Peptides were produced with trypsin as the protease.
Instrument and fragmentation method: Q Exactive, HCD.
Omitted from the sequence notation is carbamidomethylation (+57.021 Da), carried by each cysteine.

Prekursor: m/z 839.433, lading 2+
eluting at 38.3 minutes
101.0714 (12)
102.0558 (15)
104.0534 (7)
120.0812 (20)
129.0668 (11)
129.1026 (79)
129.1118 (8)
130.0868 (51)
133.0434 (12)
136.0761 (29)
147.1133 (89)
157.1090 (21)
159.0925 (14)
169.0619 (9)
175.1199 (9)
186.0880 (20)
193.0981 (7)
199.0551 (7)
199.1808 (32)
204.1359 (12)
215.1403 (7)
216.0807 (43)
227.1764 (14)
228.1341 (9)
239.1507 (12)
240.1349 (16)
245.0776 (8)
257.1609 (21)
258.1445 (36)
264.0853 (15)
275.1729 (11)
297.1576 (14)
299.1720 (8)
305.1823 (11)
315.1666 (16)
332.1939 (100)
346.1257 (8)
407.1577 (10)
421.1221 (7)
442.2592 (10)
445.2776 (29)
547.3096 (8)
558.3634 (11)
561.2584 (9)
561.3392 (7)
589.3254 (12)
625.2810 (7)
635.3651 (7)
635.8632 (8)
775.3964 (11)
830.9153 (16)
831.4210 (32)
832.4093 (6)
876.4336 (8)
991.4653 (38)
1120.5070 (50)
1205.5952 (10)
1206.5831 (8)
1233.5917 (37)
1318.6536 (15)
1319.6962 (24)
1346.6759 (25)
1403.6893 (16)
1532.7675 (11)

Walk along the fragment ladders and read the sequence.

Since the precursor at m/z 839.433 has charge 2+, its neutral mass is 1676.851 Da.

y ions in order from the C-terminus, measured from water plus a proton (19.018):
y1 147.1133: +128.0955 = K
y2 275.1729: +128.0596 = Q
y3 332.1939: +57.0210 = G
y4 445.2776: +113.0837 = L/I
y5 558.3634: +113.0858 = L/I
Difference between MH+ and the last y ion: 1119.50 = a gap that this step does not resolve

Starting from a proton (1.007), the b series reads from the N-terminus:
b? 442.2592: +441.2519 = a gap that this step does not resolve
b? 589.3254: +147.0662 = F
b? 775.3964: +186.0710 = perhaps W, or A + D, or E + G (order unknown)
b? 876.4336: +101.0372 = T
b? 991.4653: +115.0317 = D
b? 1120.5070: +129.0417 = E
b? 1233.5917: +113.0847 = L/I
b? 1346.6759: +113.0842 = L/I
b? 1403.6893: +57.0134 = G
The gap from the last b ion to the whole peptide (MH+, less water) is 256.16, which corresponds to perhaps K + Q (order unknown)

Sequence with mass gaps: {441.2519}F{186.0710}TDELLGQK. Mass does not tell L from I, so L stands for either.

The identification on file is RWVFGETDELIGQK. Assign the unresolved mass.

441.2519: RWV, 441.249 by calculation
186.0710: GE, 186.064 by calculation
The whole peptide comes to 1676.852 Da, against 1676.851 measured.

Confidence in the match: 0.99
Peaks accounted for: 332.1939 -> y3+; 147.1133 -> y1+; 129.1026 -> y1-H2O+; 130.0868 -> y1-NH3+; 1120.5070 -> b9+; 991.4653 -> b8+; 1233.5917 -> b10+; 258.1445 -> y2-NH3+; 199.1808 -> internal-LI-CO; 445.2776 -> y4+; 1346.6759 -> b11+; 257.1609 -> y2-H2O+; 120.0812 -> immonium F; 186.0880 -> internal-GQ; 1403.6893 -> b12+; 315.1666 -> y3-NH3+; 830.9153 -> parent-NH3++; 102.0558 -> immonium E; 1318.6536 -> y12-NH3+; 227.1764 -> internal-LI; 159.0925 -> immonium W; 101.0714 -> immonium Q; 589.3254 -> b4+; 775.3964 -> b6+; 558.3634 -> y5+; 275.1729 -> y2+; 1205.5952 -> a10+; 442.2592 -> b3+; 129.1118 -> a1+; 876.4336 -> b7+; 346.1257 -> internal-ETD; 299.1720 -> internal-IGQ; 245.0776 -> internal-DE